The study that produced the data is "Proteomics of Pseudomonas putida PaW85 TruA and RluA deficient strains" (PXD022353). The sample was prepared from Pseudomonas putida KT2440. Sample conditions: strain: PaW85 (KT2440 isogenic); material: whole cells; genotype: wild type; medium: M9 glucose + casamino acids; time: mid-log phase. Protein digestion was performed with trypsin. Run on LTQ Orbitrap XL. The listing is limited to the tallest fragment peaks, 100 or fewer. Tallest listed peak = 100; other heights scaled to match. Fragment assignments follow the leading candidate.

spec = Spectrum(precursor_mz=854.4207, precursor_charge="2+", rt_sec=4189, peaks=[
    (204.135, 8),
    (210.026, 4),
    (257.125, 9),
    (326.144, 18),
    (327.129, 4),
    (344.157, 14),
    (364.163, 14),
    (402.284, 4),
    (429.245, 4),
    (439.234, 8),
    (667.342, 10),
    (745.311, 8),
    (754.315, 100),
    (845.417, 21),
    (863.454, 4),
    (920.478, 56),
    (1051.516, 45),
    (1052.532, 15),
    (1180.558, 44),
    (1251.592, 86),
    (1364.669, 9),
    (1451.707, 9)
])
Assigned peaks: y3 +RVK (402.284); y8 (863.454); y9 +G (920.478); y10 +M (1051.516); y11 +E (1180.558); y12 +A (1251.592); y13 +I (1364.669); y14 +S (1451.707); b3 +AGQ (257.125); b4 +S (344.157); b4-H2O (326.144); b4-NH3 (327.129); b5-H2O (439.234); prec-H2O(2+) (845.417)
Putative peptide: AGQSIAEMGSTGTDRVK
P(correct): 99%
Not ruled out: none
Cleavages seen: 8 of 16
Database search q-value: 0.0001
Order not fixed by the main ion series: A1-Q3, S10-D14, R15-K17